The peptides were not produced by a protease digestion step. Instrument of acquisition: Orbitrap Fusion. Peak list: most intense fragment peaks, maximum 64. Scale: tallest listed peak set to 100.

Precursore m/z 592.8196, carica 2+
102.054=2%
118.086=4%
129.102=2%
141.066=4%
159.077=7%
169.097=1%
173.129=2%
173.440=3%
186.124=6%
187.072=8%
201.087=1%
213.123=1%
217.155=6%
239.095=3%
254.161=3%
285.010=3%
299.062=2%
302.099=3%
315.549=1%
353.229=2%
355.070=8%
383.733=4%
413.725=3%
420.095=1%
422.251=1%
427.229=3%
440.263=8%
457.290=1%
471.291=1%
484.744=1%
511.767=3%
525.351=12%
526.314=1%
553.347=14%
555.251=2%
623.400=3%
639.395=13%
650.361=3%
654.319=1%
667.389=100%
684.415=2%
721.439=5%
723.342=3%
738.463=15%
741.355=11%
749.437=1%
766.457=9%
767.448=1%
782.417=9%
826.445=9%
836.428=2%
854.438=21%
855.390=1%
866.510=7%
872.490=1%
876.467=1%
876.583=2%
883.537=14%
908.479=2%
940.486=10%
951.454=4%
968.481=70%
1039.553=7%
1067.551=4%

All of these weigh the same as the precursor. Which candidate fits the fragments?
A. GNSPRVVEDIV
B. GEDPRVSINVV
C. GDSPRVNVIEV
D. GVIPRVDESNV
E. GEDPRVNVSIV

GEDPRVSINVV, choice B. Count the b and y ions that match: 2 for A, 12 for B, 2 for C, 2 for D and 7 for E.

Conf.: secure
Interpreted peaks:
* 102.054 = E immonium
* 118.086 = y1
* 159.077 = a2
* 187.072 = b2
* 217.155 = y2
* 302.099 = b3
* 353.229 = internal PRV
* 440.263 = internal PRVS
* 484.744 = b9^2+
* 553.347 = internal PRVSI
* 555.251 = b5
* 654.319 = b6
* 667.389 = internal PRVSIN
* 723.342 = b7-H2O
* 741.355 = b7
* 826.445 = a8
* 836.428 = b8-H2O
* 854.438 = b8
* 866.510 = y8-NH3
* 883.537 = y8
* 940.486 = a9
* 951.454 = b9-NH3
* 968.481 = b9
* 1039.553 = a10
* 1067.551 = b10